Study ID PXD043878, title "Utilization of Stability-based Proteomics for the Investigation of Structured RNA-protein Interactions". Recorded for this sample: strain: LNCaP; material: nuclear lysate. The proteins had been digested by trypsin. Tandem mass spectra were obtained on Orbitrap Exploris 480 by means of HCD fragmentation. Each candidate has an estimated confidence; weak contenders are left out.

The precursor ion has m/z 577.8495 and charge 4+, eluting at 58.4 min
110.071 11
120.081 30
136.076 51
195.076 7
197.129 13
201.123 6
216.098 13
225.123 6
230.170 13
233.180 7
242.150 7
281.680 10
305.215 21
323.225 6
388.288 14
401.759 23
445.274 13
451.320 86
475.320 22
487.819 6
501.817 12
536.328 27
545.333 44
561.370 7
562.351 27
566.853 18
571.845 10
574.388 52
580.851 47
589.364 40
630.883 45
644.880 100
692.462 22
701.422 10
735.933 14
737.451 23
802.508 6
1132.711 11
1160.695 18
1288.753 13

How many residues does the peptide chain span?
Peptide length = 15 residues.

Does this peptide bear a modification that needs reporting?
Yes, this peptide has a TMTpro tag on the N-terminus and a TMTpro tag on K15.

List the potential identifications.
(+304.21)-IRIDSLSAQLSQLQK(+304.21) - 0.99

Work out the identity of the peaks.
mz,ion
451.320,y_1
692.462,y_3
802.508,b_4
401.759,b_4²⁺
445.274,b_5²⁺
501.817,b_6²⁺
545.333,b_7²⁺
1160.695,b_8
580.851,b_8²⁺
1288.753,b_9
644.880,b_9²⁺
701.422,b_10²⁺
561.370,y_2-H2O
562.351,y_2-NH3
281.680,y_2-NH3²⁺
536.328,b_7-H2O²⁺
571.845,b_8-H2O²⁺
735.933,b_11-H2O²⁺
201.123,internal SL
216.098,internal SQ
242.150,internal QL
305.215,cleaved tag

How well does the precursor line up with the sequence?
Theoretical m/z = 577.8516, thus error = -3.6 ppm.